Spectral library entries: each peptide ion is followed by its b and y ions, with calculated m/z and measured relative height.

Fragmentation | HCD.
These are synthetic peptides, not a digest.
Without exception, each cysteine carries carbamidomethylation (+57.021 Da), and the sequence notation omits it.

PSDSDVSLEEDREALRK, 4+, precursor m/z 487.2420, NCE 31
147.113 3 y1
185.092 4 b2
244.171 1 y4 2+
300.119 6 b3
303.214 1 y2
386.743 7 y6 2+
387.151 7 b4
420.230 6 y10 3+
444.257 8 y7 2+
449.241 4 y11 3+
482.263 1 y12 3+
502.178 67 b5
508.778 26 y8 2+
573.299 100 y9 2+
601.246 11 b6
629.841 60 y10 2+
673.357 75 y11 2+
688.278 8 b7
722.891 2 y12 2+
780.405 1 y13 2+
823.921 1 y14 2+

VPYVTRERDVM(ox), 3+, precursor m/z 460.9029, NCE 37
166.053 19 y1
197.128 4 b2
265.122 5 y2
360.192 4 b3
411.200 1 y6 2+
461.724 8 y7 2+
511.258 33 y8 2+
558.793 8 b9 2+
592.790 100 y9 2+
608.328 1 b10 2+
641.316 51 y10 2+
665.292 4 y5

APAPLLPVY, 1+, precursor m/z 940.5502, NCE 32
169.097 42 b2
182.081 2 y1
240.134 30 b3
281.150 10 y2
337.187 23 b4
378.202 100 y3
450.271 67 b5
491.286 20 y4
563.355 64 b6
604.370 1 y5
660.408 3 b7
701.423 10 y6
759.476 3 b8
772.460 1 y7
869.513 1 y8

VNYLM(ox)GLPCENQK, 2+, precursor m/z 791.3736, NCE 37
147.113 5 y1
214.119 61 b2
275.171 2 y2
377.182 28 b3
389.214 13 y3
518.257 6 y4
678.288 7 y5
775.340 100 y6
888.424 5 y7
945.446 17 y8
1092.481 6 y9
1205.565 2 y10